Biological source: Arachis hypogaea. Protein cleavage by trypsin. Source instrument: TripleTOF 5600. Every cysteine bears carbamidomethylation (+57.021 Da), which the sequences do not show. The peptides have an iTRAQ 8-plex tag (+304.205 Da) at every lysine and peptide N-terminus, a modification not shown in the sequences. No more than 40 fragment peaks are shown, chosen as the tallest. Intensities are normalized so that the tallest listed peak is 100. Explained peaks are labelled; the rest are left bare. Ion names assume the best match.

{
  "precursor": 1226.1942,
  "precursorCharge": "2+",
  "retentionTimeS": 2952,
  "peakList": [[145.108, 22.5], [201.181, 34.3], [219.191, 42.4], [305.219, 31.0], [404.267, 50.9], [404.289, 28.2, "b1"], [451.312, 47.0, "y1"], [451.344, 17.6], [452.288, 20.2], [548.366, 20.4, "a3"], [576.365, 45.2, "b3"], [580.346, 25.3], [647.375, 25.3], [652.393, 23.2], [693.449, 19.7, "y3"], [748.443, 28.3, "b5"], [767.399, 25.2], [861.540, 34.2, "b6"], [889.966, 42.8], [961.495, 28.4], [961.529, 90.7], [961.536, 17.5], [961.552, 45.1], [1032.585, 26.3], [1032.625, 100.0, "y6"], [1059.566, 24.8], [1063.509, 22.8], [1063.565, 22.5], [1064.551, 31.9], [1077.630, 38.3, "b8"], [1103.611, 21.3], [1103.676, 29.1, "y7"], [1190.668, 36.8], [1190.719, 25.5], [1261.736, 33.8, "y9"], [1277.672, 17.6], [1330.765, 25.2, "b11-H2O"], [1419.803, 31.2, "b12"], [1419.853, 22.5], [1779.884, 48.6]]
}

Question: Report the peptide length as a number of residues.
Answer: 18 residues in total.

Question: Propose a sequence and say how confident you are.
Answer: VTAATLSELSAAPELLEK
Chance of being right: 99%
Also possible: n/a

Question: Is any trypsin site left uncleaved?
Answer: The peptide contains none.

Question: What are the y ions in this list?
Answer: y1, y3, y6, y7 and y9.

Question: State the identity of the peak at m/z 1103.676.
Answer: The ion observed at m/z 1103.676 is y7. It represents the last 7 residues (APELLEK), charge 1+.